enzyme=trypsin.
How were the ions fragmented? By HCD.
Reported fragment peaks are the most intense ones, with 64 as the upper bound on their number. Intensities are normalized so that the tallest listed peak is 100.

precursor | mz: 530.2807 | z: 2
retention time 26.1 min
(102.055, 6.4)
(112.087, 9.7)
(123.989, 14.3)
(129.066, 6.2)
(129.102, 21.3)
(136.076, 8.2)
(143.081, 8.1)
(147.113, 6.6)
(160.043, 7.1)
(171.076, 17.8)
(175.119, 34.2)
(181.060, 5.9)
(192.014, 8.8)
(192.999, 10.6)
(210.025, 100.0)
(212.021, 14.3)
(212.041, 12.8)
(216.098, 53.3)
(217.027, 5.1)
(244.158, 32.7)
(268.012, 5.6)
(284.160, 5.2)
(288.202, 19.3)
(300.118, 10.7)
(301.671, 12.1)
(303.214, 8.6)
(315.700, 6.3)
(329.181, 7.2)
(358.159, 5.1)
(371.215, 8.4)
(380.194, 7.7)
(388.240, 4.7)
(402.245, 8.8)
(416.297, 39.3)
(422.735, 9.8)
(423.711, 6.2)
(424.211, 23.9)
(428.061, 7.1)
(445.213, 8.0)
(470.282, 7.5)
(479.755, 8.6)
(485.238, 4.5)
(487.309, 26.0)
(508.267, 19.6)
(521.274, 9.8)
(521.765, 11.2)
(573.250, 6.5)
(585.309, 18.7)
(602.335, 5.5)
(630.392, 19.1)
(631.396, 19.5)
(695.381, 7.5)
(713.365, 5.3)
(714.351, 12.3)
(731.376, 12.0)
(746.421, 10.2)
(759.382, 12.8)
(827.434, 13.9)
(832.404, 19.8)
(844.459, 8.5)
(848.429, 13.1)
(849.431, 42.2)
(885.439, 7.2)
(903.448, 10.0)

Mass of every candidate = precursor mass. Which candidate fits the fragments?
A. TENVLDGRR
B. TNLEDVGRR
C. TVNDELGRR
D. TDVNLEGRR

Answer: B
b and y ions that find a matching peak: 4 for A, 14 for B, 4 for C and 4 for D.

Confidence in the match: confident
Fragment ions: [(102.055, "imm E"), (112.087, "imm R-NH3"), (175.119, "y1+"), (216.098, "b2+"), (244.158, "y4++"), (301.671, "y5++"), (329.181, "b3+"), (358.159, "internal LED"), (371.215, "y3-NH3+"), (388.240, "y3+"), (422.735, "y7++"), (470.282, "y4-NH3+"), (479.755, "y8++"), (487.309, "y4+"), (521.274, "parent-H2O++"), (521.765, "parent-NH3++"), (573.250, "b5+"), (585.309, "y5-NH3+"), (602.335, "y5+"), (713.365, "y6-H2O+"), (714.351, "y6-NH3+"), (731.376, "y6+"), (827.434, "y7-NH3+"), (844.459, "y7+"), (885.439, "b8+")]